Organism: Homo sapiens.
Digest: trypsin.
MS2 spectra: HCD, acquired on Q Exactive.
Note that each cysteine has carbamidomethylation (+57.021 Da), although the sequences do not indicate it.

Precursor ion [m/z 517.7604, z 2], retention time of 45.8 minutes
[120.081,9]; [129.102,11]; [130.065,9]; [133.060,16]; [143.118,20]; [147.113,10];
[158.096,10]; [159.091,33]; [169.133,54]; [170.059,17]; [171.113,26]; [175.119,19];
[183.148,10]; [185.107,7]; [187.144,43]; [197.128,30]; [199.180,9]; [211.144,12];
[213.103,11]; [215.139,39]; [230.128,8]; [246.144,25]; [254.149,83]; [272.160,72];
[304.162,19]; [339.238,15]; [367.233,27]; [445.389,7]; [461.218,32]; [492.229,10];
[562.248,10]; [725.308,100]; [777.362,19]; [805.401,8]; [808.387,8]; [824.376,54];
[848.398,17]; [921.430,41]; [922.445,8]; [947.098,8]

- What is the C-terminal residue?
  R (arginine).

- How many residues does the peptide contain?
  Residues: 8.

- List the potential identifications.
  {"IPVYEEER": "almost certain"}

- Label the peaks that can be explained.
  175.119 y1, 183.148 a2, 211.144 b2, 304.162 y2, 461.218 y7^2, 562.248 y4, 725.308 y5, 824.376 y6, 921.430 y7

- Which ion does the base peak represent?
  m/z: 725.308 | Ion: y5 | Description: the last 5 residues (YEEER), charge 1+

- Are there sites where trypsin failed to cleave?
  Zero.

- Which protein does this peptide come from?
  Metal transporter CNNM3 (CNNM3, Q8NE01), residues 349 to 356.

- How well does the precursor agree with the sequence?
  With a calculated m/z of 517.7613, the error comes to -1.7 ppm.